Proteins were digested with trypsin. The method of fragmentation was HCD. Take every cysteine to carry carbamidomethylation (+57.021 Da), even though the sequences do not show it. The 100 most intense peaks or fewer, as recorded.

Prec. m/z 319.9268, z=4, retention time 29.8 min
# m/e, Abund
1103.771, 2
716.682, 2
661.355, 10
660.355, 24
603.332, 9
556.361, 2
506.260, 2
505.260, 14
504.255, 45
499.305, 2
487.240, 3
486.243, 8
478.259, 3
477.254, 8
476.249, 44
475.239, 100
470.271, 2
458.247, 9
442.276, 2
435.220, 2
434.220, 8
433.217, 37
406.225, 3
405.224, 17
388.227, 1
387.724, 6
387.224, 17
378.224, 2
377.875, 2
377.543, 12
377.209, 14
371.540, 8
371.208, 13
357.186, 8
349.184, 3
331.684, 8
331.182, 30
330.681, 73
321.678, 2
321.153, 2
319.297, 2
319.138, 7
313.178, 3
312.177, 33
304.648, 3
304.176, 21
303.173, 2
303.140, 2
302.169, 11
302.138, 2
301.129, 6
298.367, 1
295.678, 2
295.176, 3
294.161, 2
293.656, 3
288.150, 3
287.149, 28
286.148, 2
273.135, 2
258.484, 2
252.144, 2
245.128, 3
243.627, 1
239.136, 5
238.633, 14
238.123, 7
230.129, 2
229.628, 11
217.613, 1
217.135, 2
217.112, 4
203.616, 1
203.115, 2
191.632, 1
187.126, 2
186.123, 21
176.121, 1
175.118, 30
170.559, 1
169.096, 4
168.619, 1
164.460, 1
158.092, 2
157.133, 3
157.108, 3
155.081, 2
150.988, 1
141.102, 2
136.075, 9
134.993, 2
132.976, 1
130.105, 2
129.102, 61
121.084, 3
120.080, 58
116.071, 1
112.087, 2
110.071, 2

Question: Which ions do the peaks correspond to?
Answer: y1 (175.118), y2 (312.177), y3 (475.239), y3++ (238.123), y4 (603.332), y4++ (302.169), y5 (660.355), y5++ (330.681), y6++ (387.224), y6+++ (258.484), y9+++ (377.209), b2 (304.176), b3 (433.217), b3++ (217.112), b4 (504.255), y1-H2O (157.108), y1-NH3 (158.092), y4-NH3++ (293.656), b2-NH3 (287.149), b4-H2O (486.243), b4-H2O++ (243.627), a3 (405.224), internal-GK (186.123), internal-YH-CO (273.135), internal-RE (286.148), internal-YH (301.129), internal-GKY (349.184), internal-REA (357.186), internal-REAI (470.271), imm H (110.071), imm R-NH3 (112.087), imm F (120.080), imm Y (136.075), imm F 13C (121.084), y1 13C (176.121), internal-GK 13C (187.126), b3++ 13C (217.613), b2-NH3 13C (288.150), y4-NH3++ 13C (294.161), y2 13C (313.178), y5++ 13C (331.182), y5++ 13C2 (331.684), y9+++ 13C (377.543), y9+++ 13C2 (377.875), y6++ 13C (387.724), y6++ 13C2 (388.227), a3 13C (406.225), b3 13C (434.220), b3 13C2 (435.220), b4 13C (505.260), b4 13C2 (506.260), y5 13C (661.355)

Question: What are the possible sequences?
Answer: FREAIGKYHR
Est. probability: 99%
Alternative assignments: none

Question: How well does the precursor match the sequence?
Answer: The error is -4.3 ppm relative to the theoretical m/z of 319.9282.